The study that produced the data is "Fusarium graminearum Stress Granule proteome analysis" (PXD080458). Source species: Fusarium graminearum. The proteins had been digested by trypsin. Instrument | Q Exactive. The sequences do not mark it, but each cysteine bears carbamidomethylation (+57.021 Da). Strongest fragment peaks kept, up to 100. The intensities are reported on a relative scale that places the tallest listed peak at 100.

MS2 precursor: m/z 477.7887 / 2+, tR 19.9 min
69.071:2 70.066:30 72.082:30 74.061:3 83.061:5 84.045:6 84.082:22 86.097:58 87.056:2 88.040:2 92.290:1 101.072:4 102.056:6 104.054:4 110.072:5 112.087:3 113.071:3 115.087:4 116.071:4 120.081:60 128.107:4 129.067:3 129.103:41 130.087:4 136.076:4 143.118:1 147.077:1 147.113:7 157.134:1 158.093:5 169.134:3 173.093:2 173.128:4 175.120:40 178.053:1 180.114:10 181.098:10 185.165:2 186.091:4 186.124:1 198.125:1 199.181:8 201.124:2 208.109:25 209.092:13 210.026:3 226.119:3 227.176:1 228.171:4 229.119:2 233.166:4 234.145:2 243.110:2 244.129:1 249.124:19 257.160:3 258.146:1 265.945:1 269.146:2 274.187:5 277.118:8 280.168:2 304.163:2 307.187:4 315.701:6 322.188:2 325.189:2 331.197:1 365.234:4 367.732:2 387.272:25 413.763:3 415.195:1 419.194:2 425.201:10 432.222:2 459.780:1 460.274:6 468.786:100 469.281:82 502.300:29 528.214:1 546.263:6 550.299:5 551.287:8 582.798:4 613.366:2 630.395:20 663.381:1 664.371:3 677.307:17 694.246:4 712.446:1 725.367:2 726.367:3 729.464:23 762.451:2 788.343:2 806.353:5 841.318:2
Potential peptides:
1. QPVKDLVR | 0.99
Modified residues: none | Molecular formula: C42H75N13O12 | Bonds covered: 7 of 7 | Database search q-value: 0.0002 | Precursor neutral mass: 953.563 Da
Fragment matches: y1+ at 175.120, y2+ at 274.187, y3+ at 387.272, y4+ at 502.300, y5+ at 630.395, y5++ at 315.701, y6+ at 729.464, y6++ at 365.234, y7++ at 413.763, b2+ at 226.119, b3+ at 325.189, y1-NH3+ at 158.093, y2-NH3+ at 257.160, y5-NH3+ at 613.366, y5-NH3++ at 307.187, b2-H2O+ at 208.109, b2-NH3+ at 209.092, b5-H2O+ at 550.299, b5-NH3+ at 551.287, b6-H2O+ at 663.381, b6-NH3+ at 664.371, b7-H2O+ at 762.451, a1+ at 101.072, a2+ at 198.125, p-H2O++ at 468.786, p-NH3++ at 469.281, int(DL-CO) at 201.124, int(VK) at 228.171, int(DL) at 229.119, int(KD) at 244.129, P immonium at 70.066, V immonium at 72.082, Q-NH3 immonium at 84.045, K-NH3 immonium at 84.082, L/I immonium at 86.097, D immonium at 88.040, R-NH3 immonium at 112.087